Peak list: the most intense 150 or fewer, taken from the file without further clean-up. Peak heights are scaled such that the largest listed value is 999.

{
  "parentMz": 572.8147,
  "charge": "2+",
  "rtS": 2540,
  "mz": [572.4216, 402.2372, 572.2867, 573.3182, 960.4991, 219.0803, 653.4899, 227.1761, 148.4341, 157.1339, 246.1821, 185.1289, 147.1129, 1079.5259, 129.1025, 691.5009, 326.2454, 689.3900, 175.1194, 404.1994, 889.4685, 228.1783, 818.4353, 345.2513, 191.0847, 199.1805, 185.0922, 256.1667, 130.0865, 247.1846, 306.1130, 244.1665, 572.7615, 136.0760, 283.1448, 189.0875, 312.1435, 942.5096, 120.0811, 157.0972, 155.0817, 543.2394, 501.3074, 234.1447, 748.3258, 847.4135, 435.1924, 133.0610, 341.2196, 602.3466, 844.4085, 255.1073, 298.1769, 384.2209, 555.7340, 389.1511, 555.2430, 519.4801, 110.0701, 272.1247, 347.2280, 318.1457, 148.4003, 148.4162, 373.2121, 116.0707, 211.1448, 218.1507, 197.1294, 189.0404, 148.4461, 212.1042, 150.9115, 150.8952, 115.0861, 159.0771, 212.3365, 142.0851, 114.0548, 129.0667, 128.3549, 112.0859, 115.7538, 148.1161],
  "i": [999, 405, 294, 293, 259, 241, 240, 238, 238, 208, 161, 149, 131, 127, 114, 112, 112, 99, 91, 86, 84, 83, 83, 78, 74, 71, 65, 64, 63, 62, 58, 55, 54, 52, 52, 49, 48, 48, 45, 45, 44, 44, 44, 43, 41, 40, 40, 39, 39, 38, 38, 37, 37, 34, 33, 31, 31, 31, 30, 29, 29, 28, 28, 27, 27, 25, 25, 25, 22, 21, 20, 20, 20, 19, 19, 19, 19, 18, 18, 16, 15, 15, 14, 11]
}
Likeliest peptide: AIAAESTVPSAK (confidence 0.99)
Modified residues: none
Theoretical neutral mass: 1143.6136 Da
Error: +1.1 ppm
Share of listed intensity explained: 27%
Source protein: SAP domain-containing protein (g.17910, A0A1B6FK66)
Order taken from the database: A1-I2, P9-S10
Peak annotations: 129.10 -> y1-H2O, 130.09 -> y1-NH3, 147.11 -> y1, 148.12 -> y1 isotope, 157.13 -> a2, 185.13 -> b2, 218.15 -> y2, 256.17 -> b3, 272.12 -> int AAE, 298.18 -> int TVP, 384.22 -> y4-H2O, 402.24 -> y4, 501.31 -> y5, 602.35 -> y6, 689.39 -> y7, 818.44 -> y8, 889.47 -> y9, 942.51 -> y10-H2O, 960.50 -> y10

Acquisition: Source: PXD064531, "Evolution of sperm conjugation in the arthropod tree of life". Sample details: organism: Cuerna striata; material: spermatostyles (pooled from several males); extract: SDS-PAGE gel slice, in-gel tryptic digest; fraction: gel slice 3. Digestion enzyme: trypsin. Spectrometer: Orbitrap Fusion Lumos.